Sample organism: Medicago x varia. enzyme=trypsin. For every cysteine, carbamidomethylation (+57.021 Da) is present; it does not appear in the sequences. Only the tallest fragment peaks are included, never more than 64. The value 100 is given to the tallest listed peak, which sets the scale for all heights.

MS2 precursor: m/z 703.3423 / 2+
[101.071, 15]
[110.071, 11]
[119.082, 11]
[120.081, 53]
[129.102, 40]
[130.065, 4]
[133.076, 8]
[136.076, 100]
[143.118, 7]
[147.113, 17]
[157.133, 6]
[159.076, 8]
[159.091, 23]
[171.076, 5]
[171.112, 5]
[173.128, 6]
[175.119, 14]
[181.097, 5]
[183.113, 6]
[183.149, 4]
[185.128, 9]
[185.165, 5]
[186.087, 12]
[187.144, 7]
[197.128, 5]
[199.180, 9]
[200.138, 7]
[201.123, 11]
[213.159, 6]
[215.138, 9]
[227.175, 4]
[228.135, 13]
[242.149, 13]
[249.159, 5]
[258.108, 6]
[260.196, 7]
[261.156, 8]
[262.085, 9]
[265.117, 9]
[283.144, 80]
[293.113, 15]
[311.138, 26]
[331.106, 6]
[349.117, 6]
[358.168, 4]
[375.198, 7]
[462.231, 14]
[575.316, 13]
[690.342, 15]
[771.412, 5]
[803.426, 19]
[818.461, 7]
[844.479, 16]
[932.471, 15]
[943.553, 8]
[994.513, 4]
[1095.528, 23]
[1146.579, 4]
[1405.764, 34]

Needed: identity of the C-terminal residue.
Lysine, K.

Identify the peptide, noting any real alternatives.
YFYELDLSNNK
P(correct): 90%

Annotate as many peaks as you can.
imm(F): 120.081
y1-H2O: 129.102
imm(Y): 136.076
y1: 147.113
int. LS-CO: 173.128
int. LS-H2O: 183.113
int. LS: 201.123
y2: 261.156
int. YE-CO: 265.117
a2: 283.144
int. YE: 293.113
b2: 311.138
y3-NH3: 358.168
y3: 375.198
y4: 462.231
y5: 575.316
y6: 690.342
y7: 803.426
y8: 932.471
y9: 1095.528

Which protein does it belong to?
Cell wall hydroxyproline-rich glycoprotein (11446209, G7JK03, Medicago truncatula), residues 189 to 199; number of other genes with the same peptide: 1.